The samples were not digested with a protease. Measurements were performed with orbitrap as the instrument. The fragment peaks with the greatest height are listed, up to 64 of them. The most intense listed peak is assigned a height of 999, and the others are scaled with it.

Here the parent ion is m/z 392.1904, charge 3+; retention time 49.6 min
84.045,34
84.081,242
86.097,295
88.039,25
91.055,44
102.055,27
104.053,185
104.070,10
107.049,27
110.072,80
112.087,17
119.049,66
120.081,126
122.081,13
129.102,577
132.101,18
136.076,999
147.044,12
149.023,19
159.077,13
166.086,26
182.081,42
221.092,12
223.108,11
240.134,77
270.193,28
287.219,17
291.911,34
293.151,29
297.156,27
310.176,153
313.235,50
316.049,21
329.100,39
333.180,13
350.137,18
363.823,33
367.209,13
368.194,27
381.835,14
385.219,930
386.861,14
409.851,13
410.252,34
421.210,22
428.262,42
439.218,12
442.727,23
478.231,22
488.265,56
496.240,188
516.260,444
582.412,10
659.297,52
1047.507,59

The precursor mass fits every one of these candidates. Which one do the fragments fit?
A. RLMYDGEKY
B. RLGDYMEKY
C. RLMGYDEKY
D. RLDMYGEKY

D
Count the b and y ions that match: 5 for A, 4 for B, 4 for C and 8 for D.

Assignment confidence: high
Matched peaks: y1 at 182.081, y2 at 310.176, y3 at 439.218, y4 at 496.240, y5 at 659.297, b2 at 270.193, b3 at 385.219, b4 at 516.260, y2-NH3 at 293.151, y3-H2O at 421.210, y4-H2O at 478.231, b3-H2O at 367.209, b3-NH3 at 368.194, a4 at 488.265, int(YG) at 221.092, int(YGE) at 350.137, Imm-E-H2O at 84.045, Imm-K-NH3 at 84.081, Imm-L/I at 86.097, Imm-D at 88.039, Imm-E at 102.055, Imm-M at 104.053, Imm-R-NH3 at 112.087, Imm-Y at 136.076